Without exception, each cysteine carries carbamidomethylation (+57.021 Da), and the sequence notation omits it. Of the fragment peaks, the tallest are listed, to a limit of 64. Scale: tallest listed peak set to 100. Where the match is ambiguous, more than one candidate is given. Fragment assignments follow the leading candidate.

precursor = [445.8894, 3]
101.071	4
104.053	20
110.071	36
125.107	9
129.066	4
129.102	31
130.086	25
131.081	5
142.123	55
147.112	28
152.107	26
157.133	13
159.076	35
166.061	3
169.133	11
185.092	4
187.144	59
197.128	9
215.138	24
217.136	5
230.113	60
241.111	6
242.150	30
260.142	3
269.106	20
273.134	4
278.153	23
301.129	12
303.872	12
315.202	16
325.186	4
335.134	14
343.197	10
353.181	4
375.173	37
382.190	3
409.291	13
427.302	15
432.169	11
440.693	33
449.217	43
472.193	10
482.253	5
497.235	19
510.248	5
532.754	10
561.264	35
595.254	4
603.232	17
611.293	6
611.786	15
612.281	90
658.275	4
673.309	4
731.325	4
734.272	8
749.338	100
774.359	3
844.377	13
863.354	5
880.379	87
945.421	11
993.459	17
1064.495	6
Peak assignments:
- int(GA-CO), 101.071
- immonium M, 104.053
- immonium H, 110.071
- int(GA), 129.066
- y1-H2O, 129.102
- y1-NH3, 130.086
- int(TG-CO), 131.081
- y1, 147.112
- int(TG), 159.076
- a2, 187.144
- b2-H2O, 197.128
- b2, 215.138
- int(TGA), 230.113
- int(MH-CO), 241.111
- int(GAI), 242.150
- y2-H2O, 260.142
- int(MH), 269.106
- int(HY-CO), 273.134
- y2, 278.153
- int(HY), 301.129
- a4, 315.202
- b4-H2O, 325.186
- int(YGN), 335.134
- b4, 343.197
- y6++, 375.173
- int(IMH), 382.190
- int(MHY), 432.169
- y7++, 440.693
- y4, 449.217
- int(HYGN), 472.193
- y8++, 497.235
- y9++, 532.754
- y10++, 561.264
- y5-NH3, 595.254
- y11++, 611.786
- y5, 612.281
- y6, 749.338
- y7-NH3, 863.354
- y7, 880.379
- y8, 993.459
- y9, 1064.495
Interpretation: LTGAIMHYGNMK [secure]
Modifications: none
Elemental formula: C58H94N16O16S2
Theoretical neutral mass: 1334.6475 Da
Share of listed intensity explained: 80%
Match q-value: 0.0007
Protein match: Myosin-6 (MYH6, P13533)
Protein positions: 353-364
Species: Homo sapiens
Precursor neutral mass: 1334.646 Da
Order not shown by the fragments: G9-N10

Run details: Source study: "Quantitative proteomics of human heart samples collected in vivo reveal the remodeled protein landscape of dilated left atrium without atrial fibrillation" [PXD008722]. Species: Homo sapiens. Conditions of this sample: material: right atrium biopsy; clinical group: mitral valve regurgitation; fraction: 5. The proteins had been digested by trypsin. These are HCD spectra acquired on Q Exactive.